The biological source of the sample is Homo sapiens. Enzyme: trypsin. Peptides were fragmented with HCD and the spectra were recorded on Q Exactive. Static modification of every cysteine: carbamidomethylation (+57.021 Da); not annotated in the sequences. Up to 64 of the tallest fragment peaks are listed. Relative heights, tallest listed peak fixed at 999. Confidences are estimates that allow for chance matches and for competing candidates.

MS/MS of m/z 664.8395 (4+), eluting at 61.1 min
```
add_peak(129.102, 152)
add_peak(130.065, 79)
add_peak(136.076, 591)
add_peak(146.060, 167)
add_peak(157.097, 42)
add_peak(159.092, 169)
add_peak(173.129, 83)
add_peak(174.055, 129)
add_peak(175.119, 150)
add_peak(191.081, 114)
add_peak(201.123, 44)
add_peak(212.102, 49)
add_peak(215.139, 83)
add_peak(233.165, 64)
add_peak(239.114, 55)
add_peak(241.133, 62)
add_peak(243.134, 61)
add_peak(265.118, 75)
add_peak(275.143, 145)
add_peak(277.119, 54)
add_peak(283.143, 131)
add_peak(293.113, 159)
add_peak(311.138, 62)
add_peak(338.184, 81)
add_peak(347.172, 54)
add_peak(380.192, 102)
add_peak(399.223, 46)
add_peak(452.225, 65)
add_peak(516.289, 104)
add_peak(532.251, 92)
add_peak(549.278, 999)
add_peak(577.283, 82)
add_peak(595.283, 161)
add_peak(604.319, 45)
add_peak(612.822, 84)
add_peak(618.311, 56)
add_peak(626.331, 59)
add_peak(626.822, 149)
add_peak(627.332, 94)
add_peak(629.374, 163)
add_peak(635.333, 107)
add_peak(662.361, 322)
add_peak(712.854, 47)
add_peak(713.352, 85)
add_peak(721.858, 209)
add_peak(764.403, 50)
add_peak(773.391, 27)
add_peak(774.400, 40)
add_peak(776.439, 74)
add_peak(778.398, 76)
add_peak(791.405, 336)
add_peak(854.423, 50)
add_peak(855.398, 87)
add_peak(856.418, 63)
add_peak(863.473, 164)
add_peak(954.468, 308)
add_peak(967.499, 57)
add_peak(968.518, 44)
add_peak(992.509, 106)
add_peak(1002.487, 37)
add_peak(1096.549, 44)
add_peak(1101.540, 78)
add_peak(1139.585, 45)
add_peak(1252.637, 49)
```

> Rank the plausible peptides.
EIHSCKVLEGVW(kyn)IFYELPNYR, fairly confident

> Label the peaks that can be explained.
y1 = 175.119; y2 = 338.184; y3 = 452.225; y4 = 549.278; y4^2+ = 275.143; y5 = 662.361; y6 = 791.405; y7 = 954.468; y8 = 1101.540; b2 = 243.134; b3 = 380.192; b7 = 854.423; b8 = 967.499; b9 = 1096.549; b10^2+ = 577.283; b11 = 1252.637; b11^2+ = 626.822; b12^2+ = 721.858; b13^2+ = 778.398; y4-NH3 = 532.251; y6-H2O = 773.391; b11-NH3^2+ = 618.311; b12-H2O^2+ = 712.854; b12-NH3^2+ = 713.352; a2 = 215.139; int. GV-CO = 129.102; int. GV = 157.097; int. PN = 212.102; int. YE-CO = 265.118; int. FY-CO = 283.143; int. YE = 293.113; int. FY = 311.138; int. GVW(kyn) = 347.172; int. VLEG = 399.223; imm(Y) = 136.076; imm(W) = 159.092

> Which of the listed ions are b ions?
b2, b3, b7, b8, b9, b10, b11, b12 and b13.

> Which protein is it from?
Gamma-crystallin S (CRYGS, P22914), residues 126 to 146.

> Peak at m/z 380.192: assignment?
It is b3 at m/z 380.192: the first 3 residues (EIH), charge 1+.